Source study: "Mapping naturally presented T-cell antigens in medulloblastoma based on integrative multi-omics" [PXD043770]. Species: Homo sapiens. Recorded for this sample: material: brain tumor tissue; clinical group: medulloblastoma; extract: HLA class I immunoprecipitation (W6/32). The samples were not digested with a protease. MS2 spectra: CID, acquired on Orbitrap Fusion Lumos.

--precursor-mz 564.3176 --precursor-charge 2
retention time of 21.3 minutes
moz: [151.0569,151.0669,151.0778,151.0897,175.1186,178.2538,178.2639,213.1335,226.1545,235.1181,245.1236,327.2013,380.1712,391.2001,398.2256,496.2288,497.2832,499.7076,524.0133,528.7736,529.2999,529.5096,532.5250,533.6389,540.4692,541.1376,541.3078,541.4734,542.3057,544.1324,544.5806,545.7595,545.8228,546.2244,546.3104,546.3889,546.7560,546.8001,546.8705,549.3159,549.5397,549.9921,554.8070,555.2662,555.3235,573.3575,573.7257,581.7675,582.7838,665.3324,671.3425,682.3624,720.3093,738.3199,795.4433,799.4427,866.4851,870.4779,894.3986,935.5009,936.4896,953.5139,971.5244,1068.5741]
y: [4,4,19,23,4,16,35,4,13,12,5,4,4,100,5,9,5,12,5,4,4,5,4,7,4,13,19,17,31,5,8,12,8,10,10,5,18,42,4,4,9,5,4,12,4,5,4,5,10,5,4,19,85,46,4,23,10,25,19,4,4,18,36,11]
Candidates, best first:
1. RTAPAANLASR (very strong)
Mods: none
Chemical formula: C46H82N18O15
Calculated mass: 1126.6207 Da
Intensity explained: 22%
Bonds covered: 8 of 10
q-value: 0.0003
Taxon: Homo sapiens
Order taken from the database: P4-A5, A6-N7
Peak identities: 175.12 y1, 799.44 y8, 870.48 y9, 971.52 y10, 497.28 b5, 682.36 b7, 795.44 b8, 398.23 b8^2+, 866.49 b9, 953.51 b10, 245.12 y2-NH3, 542.31 y5-H2O, 665.33 b7-NH3, 935.50 b10-H2O, 936.49 b10-NH3